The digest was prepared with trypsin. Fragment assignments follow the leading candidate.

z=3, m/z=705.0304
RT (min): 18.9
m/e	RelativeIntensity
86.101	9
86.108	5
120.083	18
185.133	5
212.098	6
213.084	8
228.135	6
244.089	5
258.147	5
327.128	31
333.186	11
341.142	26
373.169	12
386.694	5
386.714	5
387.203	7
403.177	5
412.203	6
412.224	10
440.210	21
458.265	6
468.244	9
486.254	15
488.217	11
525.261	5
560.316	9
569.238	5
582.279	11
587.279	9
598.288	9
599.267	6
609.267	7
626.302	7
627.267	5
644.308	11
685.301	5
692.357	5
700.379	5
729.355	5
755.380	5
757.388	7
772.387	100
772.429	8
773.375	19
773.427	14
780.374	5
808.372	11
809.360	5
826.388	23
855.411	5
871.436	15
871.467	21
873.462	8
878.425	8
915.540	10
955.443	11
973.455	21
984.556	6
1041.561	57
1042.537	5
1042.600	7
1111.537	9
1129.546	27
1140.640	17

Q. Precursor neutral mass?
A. 2112.069 Da, i.e. (m/z − 1.00728) × 3.

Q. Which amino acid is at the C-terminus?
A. The residue is lysine (K).

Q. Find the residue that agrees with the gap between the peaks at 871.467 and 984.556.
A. Gap 113.089: leucine or isoleucine (L/I), residue mass 113.084.

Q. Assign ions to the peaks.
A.
333.186 y2+ +WK
560.316 y4+ +NL
772.387 y6+ +PD
386.694 y6++
871.467 y7+ +V
984.556 y8+ +I
1041.561 y9+ +G
1140.640 y10+ +V
258.147 b3+ +TGV
373.169 b4+ +D
486.254 b5+ +L
826.388 b8+ +PNE
973.455 b9+ +F
1129.546 b11+ +VG
755.380 y6-NH3+
700.379 y12-NH3++
757.388 y13-NH3++
468.244 b5-H2O+
808.372 b8-H2O+
809.360 b8-NH3+
955.443 b9-H2O+
1111.537 b11-H2O+
213.084 int PD
244.089 int NE
327.128 int PDN
341.142 int PNE
440.210 int DLPN
587.279 int PNEFV
120.083 imm F

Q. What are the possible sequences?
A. TGVDLPNEFVGIVPDNLWK - secure

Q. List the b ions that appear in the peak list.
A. b3, b4, b5, b8, b9 and b11.

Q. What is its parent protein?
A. Penicillin-binding protein 2 (mrdA, A0A7K1NZA7, Helicobacter pylori), residues 396 to 414 (not unique: other genes encoding it, 15).